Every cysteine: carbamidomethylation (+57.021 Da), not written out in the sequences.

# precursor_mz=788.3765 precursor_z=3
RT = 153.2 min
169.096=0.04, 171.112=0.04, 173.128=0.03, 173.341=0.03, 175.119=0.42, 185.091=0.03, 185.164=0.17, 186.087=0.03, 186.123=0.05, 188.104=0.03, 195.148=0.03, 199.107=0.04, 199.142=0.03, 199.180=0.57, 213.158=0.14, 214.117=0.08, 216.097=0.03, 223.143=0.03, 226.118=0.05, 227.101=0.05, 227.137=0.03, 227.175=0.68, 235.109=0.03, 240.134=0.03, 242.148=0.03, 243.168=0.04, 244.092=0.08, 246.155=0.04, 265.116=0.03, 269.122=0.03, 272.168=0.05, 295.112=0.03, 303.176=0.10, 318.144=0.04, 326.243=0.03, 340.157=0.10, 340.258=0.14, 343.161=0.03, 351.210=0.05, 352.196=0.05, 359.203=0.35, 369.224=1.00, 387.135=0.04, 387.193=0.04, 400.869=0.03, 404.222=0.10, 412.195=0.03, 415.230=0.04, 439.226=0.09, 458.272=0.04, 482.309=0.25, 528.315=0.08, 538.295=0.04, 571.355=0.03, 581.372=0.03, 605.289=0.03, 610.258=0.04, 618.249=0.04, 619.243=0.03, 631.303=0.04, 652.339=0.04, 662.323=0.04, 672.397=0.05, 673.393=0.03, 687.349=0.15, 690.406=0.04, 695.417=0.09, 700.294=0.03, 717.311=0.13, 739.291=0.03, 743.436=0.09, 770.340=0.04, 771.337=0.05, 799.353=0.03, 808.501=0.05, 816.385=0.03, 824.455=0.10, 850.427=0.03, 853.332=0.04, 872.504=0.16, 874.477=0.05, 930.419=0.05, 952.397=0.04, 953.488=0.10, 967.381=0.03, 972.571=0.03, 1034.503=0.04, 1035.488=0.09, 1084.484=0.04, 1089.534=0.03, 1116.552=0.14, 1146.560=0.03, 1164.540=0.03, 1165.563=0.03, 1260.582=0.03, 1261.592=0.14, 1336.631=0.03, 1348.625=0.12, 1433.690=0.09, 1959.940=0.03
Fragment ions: y1 +R at 175.119, y2 +P at 272.168, y3 +P at 369.224, y4 +L at 482.309, y5 +V at 581.372, y6 +N at 695.417, y7 +E at 824.455, y8 +E at 953.488, y9 +Y at 1116.552, y11 +GY at 1336.631, y12 +P at 1433.690, b6 at 618.249, b7 +V at 717.311, b8 +V at 816.385, b9 +N at 930.419, b11 +PG at 1084.484, y3-H2O at 351.210, y3-NH3 at 352.196, y7-NH3 2+ at 404.222, y10-H2O at 1261.592, y10-H2O 2+ at 631.303, y19-NH3 2+ at 1034.503, b7-NH3 at 700.294, b8-NH3 at 799.353, internal-PAG at 226.118, internal-NPG at 269.122, internal-PGY at 318.144, internal-PAGN at 340.157, internal-ENV at 343.161, internal-PAGNV at 439.226, internal-PAGNVV at 538.295, internal-PGYYEE at 739.291
Proposed sequence: YDPAGNVVNPGYYEENVLPPR
How sure: very likely, 90%
Lower-ranked matches: n/a
Calculated monoisotopic mass: 2362.1230 Da; Matched intensity: 42%; Bond coverage: 15 of 20; Protein: Golgi-associated plant pathogenesis-related protein 1 (GLIPR2, H0ZEY4); Residues: 153-173; Stretches of unproven order: Y1-N6

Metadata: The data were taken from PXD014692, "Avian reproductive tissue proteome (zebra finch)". The sample is from Taeniopygia guttata. The sample: run type: fraction series; extract: RIPA buffer protein extract, SDS-PAGE in-gel tryptic digest. Cleaved with trypsin. Instrument = Q Exactive; fragmentation = HCD.